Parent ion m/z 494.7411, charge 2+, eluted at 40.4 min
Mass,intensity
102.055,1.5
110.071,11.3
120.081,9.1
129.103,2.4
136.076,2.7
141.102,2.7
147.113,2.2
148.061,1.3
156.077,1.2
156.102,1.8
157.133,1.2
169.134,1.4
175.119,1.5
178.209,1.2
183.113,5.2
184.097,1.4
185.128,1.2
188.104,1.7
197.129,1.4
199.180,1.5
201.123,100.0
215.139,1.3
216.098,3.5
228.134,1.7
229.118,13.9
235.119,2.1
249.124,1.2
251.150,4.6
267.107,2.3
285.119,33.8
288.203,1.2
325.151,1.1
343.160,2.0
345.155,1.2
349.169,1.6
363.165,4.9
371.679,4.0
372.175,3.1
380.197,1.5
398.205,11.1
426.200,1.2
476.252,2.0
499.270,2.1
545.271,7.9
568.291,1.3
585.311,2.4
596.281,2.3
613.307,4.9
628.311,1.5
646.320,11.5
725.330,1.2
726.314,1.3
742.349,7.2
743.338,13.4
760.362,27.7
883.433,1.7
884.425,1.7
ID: DLNTFLHE
Confidence: 99%
Calculated mass: 987.4662 Da
Precursor error: +1.5 ppm
Explained intensity: 85%
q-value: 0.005
Neutral mass: 987.468 Da
Peptide ends: one end was not made by the enzyme
Residues the ladder does not order: D1-L2
Explained peaks: 148.061 y1, 285.119 y2, 398.205 y3, 545.271 y4, 646.320 y5, 760.362 y6, 229.118 b2, 343.160 b3, 267.107 y2-H2O, 380.197 y3-H2O, 628.311 y5-H2O, 742.349 y6-H2O, 743.338 y6-NH3, 371.679 y6-H2O++, 372.175 y6-NH3++, 325.151 b3-H2O, 426.200 b4-H2O, 201.123 a2, 188.104 internal NT-CO, 216.098 internal NT, 228.134 internal LN, 249.124 internal TF, 251.150 internal LH, 345.155 internal NTF-H2O, 363.165 internal NTF, 476.252 internal LNTF, 499.270 internal TFLH, 102.055 immonium E, 110.071 immonium H, 120.081 immonium F

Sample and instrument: The sample: run type: standard; material: synthetic tryptic peptide pool. Recorded with HCD fragmentation (instrument: Orbitrap Fusion ETD). These are synthetic peptides, not a digest.